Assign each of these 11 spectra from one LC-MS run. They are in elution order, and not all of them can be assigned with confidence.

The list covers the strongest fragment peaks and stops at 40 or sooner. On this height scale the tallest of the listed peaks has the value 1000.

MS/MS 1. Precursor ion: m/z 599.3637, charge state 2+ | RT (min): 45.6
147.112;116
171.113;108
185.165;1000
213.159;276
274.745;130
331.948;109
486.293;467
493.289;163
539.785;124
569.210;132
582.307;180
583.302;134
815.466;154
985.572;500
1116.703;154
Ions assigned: 147.112 -> y1 | 171.113 -> internal-VA | 185.165 -> a2 | 213.159 -> b2 | 486.293 -> y4 | 493.289 -> y9(2+) | 815.466 -> y7 | 985.572 -> y9
Proposed peptide: VIVASNKPLEK, fairly high
Cleavages seen: 4 of 10; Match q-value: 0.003

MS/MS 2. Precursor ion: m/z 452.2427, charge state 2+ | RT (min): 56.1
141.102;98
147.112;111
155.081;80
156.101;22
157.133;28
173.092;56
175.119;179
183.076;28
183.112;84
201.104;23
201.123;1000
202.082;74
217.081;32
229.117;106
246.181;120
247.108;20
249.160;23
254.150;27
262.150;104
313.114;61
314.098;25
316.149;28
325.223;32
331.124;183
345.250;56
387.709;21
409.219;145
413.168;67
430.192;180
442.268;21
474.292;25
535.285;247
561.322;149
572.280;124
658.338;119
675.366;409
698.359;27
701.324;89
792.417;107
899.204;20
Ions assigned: 147.112 -> y1 | 201.123 -> a2 | 202.082 -> internal-NS | 217.081 -> internal-SE | 229.117 -> b2 | 246.181 -> y2 | 313.114 -> internal-NSE-H2O | 316.149 -> internal-SEV | 331.124 -> internal-NSE | 345.250 -> y3 | 413.168 -> b4-NH3 | 430.192 -> b4 | 474.292 -> y4 | 561.322 -> y5 | 658.338 -> y6-NH3 | 675.366 -> y6
Proposed peptide: DLNSEVVK, high
Cleavages seen: 6 of 7; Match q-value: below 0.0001

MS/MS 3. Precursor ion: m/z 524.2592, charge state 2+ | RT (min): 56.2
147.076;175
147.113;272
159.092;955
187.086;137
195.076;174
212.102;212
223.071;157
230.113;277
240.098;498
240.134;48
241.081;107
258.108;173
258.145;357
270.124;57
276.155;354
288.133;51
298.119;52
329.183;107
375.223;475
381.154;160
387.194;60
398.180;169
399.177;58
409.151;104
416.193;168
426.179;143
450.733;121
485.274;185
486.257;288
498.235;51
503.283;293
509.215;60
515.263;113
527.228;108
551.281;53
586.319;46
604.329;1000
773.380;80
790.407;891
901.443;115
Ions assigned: 147.113 -> y1 | 159.092 -> imm W | 230.113 -> a2 | 240.098 -> b2-H2O | 241.081 -> b2-NH3 | 258.108 -> b2 | 258.145 -> y2-H2O | 270.124 -> internal-WT-H2O | 276.155 -> y2 | 288.133 -> internal-WT | 329.183 -> internal-TQV | 375.223 -> y3 | 387.194 -> y6-NH3(2+) | 416.193 -> a3 | 426.179 -> b3-H2O | 450.733 -> y7-H2O(2+) | 485.274 -> y4-H2O | 486.257 -> y4-NH3 | 503.283 -> y4 | 515.263 -> internal-WTQV | 527.228 -> b4-H2O | 586.319 -> y5-H2O | 604.329 -> y5 | 773.380 -> y6-NH3 | 790.407 -> y6 | 901.443 -> y7-NH3
Proposed peptide: EQWTQVEK, high
Cleavages seen: 6 of 7; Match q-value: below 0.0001

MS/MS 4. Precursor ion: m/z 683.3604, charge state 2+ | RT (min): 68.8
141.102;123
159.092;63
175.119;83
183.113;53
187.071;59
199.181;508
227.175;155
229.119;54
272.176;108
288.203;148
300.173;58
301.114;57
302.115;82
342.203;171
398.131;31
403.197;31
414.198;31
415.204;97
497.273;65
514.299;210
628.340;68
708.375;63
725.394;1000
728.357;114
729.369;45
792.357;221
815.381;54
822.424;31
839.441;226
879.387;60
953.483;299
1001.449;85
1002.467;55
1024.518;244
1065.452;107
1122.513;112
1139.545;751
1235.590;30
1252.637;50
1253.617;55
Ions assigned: 175.119 -> y1 | 187.071 -> internal-DA | 199.181 -> a2 | 227.175 -> b2 | 229.119 -> internal-ID | 288.203 -> y2 | 301.114 -> internal-DAN | 342.203 -> b3 | 414.198 -> internal-IDAN | 497.273 -> y4-NH3 | 514.299 -> y4 | 628.340 -> y5 | 725.394 -> y6 | 839.441 -> y7 | 953.483 -> y8 | 1024.518 -> y9 | 1122.513 -> y10-NH3 | 1139.545 -> y10 | 1252.637 -> y11
Proposed peptide: IIDANNPNPELR, high
Cleavages seen: 10 of 11; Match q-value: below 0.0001

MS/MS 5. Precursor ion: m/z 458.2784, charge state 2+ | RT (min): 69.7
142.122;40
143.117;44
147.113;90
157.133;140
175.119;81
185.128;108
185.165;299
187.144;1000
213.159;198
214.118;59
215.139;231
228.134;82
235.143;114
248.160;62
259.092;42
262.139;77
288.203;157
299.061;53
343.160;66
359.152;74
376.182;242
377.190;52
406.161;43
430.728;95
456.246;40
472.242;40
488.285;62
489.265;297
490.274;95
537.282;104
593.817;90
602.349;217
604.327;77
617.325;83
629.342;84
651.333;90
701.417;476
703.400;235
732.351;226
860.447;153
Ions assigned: 147.113 -> y1 | 185.165 -> internal-IV-CO | 187.144 -> a2 | 213.159 -> internal-IV | 215.139 -> b2 | 228.134 -> internal-IN | 262.139 -> y2 | 343.160 -> internal-IND | 359.152 -> y3-NH3 | 376.182 -> y3 | 456.246 -> internal-IIND | 472.242 -> y4-NH3 | 489.265 -> y4 | 602.349 -> y5 | 701.417 -> y6
Proposed peptide: TIVIINDK, high
Cleavages seen: 6 of 7; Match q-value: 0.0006

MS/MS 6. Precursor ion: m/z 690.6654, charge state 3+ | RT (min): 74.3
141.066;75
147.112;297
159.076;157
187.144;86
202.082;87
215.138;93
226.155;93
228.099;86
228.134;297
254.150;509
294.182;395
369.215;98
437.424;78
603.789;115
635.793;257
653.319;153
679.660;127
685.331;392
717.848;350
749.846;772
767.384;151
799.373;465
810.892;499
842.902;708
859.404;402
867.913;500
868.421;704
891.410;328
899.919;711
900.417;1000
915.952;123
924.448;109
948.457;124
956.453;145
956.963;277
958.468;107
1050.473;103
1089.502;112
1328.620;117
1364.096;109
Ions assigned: 141.066 -> b2-H2O | 147.112 -> y1 | 159.076 -> b2 | 187.144 -> internal-TL-CO | 202.082 -> internal-NS | 215.138 -> internal-TL | 228.134 -> internal-LN | 254.150 -> b3-H2O | 294.182 -> y2 | 603.789 -> y11-CH4SO(2+) | 635.793 -> y11(2+) | 685.331 -> y12(2+) | 717.848 -> y13-CH4SO(2+) | 749.846 -> y13(2+) | 767.384 -> y14-CH4SO(2+) | 799.373 -> y14(2+) | 810.892 -> y15-CH4SO(2+) | 842.902 -> y15(2+) | 891.410 -> y16-NH3(2+) | 899.919 -> y16(2+) | 900.417 -> y16(2+) 13C | 956.453 -> y17(2+) | 956.963 -> y17(2+) 13C | 1050.473 -> y10-CH4SO
Proposed peptide: GTLNSVEVRPDSSSEM(ox)AFK, high
Cleavages seen: 9 of 18; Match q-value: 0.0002

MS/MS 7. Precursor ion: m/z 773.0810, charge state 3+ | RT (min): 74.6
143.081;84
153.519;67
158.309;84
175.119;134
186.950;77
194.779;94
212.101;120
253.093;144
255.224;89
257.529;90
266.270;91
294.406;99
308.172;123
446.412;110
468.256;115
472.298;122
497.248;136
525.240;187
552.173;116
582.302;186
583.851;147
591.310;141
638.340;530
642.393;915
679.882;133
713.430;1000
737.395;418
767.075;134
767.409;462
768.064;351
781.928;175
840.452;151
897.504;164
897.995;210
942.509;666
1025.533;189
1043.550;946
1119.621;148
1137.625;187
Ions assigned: 143.081 -> b2 | 175.119 -> y1 | 212.101 -> b3-H2O | 308.172 -> internal-GHL | 497.248 -> a6 | 525.240 -> b6 | 638.340 -> y12-H2O(2+) | 642.393 -> y6 | 713.430 -> y7 | 737.395 -> b8 | 767.075 -> precursor-H2O(3+) | 767.409 -> precursor-NH3(3+) | 840.452 -> y16(2+) | 1025.533 -> y10-H2O | 1043.550 -> y10 | 1119.621 -> b12-H2O | 1137.625 -> b12
Proposed peptide: AASTGHLVVSTLHTNDAPGTVIR, fairly high
Cleavages seen: 9 of 22; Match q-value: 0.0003

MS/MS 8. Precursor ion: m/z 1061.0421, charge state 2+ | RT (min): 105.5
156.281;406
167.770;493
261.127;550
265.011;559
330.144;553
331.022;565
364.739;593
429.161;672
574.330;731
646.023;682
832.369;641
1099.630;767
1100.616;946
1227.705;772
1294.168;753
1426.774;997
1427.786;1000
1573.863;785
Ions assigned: 261.127 -> b2 | 330.144 -> b3-H2O | 574.330 -> y5 | 1099.630 -> y10 | 1227.705 -> y11 | 1426.774 -> y13 | 1427.786 -> y13 13C | 1573.863 -> y14
Proposed peptide: LM(ox)SEAFAQQGINIQSAQIR, fairly high
Cleavages seen: 6 of 18; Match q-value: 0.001

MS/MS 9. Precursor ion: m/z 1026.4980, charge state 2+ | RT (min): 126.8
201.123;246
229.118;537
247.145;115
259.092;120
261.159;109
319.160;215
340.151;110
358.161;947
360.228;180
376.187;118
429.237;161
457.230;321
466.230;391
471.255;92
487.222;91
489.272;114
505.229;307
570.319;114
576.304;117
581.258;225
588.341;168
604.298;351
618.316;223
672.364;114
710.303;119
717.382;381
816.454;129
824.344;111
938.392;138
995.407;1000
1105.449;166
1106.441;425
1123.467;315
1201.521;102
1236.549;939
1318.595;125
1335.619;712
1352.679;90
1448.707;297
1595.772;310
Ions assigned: 201.123 -> a2 | 229.118 -> b2 | 247.145 -> internal-VF | 259.092 -> internal-EE | 261.159 -> internal-FI | 319.160 -> y3 | 340.151 -> b3-H2O | 358.161 -> b3 | 360.228 -> internal-VFI | 376.187 -> internal-EVF | 429.237 -> a4 | 457.230 -> b4 | 466.230 -> y4 | 489.272 -> internal-EVFI | 505.229 -> internal-EEVF | 576.304 -> a5 | 581.258 -> y5 | 604.298 -> b5 | 710.303 -> y6 | 717.382 -> b6 | 816.454 -> b7 | 824.344 -> y7 | 938.392 -> y8 | 995.407 -> y9 | 1105.449 -> y10-H2O | 1106.441 -> y10-NH3 | 1123.467 -> y10 | 1236.549 -> y11 | 1318.595 -> y12-NH3 | 1335.619 -> y12 | 1448.707 -> y13 | 1595.772 -> y14
Proposed peptide: VEEVFIVLQGNNEDFGDK, high
Cleavages seen: 14 of 17; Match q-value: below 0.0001

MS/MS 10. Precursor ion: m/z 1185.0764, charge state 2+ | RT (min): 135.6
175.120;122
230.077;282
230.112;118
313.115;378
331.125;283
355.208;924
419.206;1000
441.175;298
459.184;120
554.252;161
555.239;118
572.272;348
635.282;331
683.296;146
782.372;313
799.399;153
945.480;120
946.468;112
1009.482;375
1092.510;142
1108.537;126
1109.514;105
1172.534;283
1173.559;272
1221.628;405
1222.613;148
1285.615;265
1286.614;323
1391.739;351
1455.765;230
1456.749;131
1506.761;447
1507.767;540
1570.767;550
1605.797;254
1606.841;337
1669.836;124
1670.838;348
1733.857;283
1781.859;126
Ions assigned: 175.120 -> y1 | 230.077 -> b2 | 230.112 -> internal-TQ | 313.115 -> b3-H2O | 331.125 -> b3 | 355.208 -> y3-CH4SO | 419.206 -> y3 | 441.175 -> b4-H2O | 459.184 -> b4 | 554.252 -> b5-H2O | 555.239 -> b5-NH3 | 572.272 -> b5 | 635.282 -> y5 | 683.296 -> b6-NH3 | 782.372 -> b7-NH3 | 799.399 -> b7 | 945.480 -> y8-CH4SO | 1009.482 -> y8 | 1108.537 -> y9-CH4SO | 1172.534 -> y9 | 1221.628 -> y10-CH4SO | 1285.615 -> y10 | 1286.614 -> y10 13C | 1391.739 -> y12-CH4SO | 1506.761 -> y13-CH4SO | 1507.767 -> b13 | 1570.767 -> y13 | 1669.836 -> y14
Proposed peptide: DNTQLQVDGILYFQVTDPM(ox)R, high
Cleavages seen: 13 of 19; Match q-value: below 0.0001

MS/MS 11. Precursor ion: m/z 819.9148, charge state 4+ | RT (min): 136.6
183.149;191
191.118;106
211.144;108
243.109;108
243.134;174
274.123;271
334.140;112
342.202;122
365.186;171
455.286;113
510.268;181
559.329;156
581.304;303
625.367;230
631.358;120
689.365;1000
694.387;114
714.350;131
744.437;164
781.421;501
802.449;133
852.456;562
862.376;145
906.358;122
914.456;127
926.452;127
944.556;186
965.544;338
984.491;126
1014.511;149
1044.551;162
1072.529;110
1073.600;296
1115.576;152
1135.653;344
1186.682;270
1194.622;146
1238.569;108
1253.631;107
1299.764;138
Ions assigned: 365.186 -> y3 | 625.367 -> y6-CH4SO | 689.365 -> y6 | 802.449 -> y7 | 906.358 -> b9-H2O | 1044.551 -> y9
Proposed peptide: ETAEM(ox)TSASILQNTAVSVLAQANQLPQVAM(ox)K, low
Likely interfering peptide: IC(cam)PIETPEGPNIGLIASLATYAR (3+, m/z 819.43): 274.123 -> b2 | 510.268 -> y4 | 581.304 -> y5 | 694.387 -> y6 | 714.350 -> b6 | 781.421 -> y7 | 852.456 -> y8 | 965.544 -> y9 | 1135.653 -> y11

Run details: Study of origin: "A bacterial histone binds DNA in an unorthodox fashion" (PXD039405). Sample conditions: organism: Bdellovibrio bacteriovorus; material: cells; extract: whole cell extract; method: Q Exactive, HCD, 120 min gradient. The proteins underwent trypsin digestion. Which fragmentation method? HCD.